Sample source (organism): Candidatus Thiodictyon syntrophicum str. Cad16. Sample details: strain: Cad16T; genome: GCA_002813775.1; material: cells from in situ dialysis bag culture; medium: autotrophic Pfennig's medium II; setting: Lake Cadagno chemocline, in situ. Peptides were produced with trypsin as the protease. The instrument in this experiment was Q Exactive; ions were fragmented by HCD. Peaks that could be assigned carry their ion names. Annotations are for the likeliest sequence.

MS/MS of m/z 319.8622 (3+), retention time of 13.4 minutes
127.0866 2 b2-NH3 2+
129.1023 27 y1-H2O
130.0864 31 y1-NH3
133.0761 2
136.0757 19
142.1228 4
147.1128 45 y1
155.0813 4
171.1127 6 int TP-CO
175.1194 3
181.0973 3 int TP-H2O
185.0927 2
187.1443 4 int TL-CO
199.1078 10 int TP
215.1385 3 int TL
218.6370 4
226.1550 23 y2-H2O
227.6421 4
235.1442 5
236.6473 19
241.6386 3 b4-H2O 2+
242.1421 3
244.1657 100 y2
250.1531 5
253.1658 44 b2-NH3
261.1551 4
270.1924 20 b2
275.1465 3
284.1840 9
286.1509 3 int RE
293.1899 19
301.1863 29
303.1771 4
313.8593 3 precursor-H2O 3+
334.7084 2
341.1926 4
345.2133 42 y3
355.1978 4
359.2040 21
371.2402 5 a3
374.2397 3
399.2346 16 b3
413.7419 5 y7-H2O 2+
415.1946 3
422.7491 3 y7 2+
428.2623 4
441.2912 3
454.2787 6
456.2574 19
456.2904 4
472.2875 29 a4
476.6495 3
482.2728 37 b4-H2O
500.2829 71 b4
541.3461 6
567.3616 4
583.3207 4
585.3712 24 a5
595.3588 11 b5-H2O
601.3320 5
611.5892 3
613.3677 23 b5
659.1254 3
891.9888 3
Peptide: LRETLTPK (confident, 99%)
Mods: none; Calculated monoisotopic mass: 956.5655 Da; Precursor error: -0.7 ppm; Backbone bonds with an ion: 7 of 7; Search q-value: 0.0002; Protein: Adenylyl-sulfate reductase subunit alpha (THSYN_16400, A0A2K8UBE1); Organism: Candidatus Thiodictyon; Order not shown by the fragments: none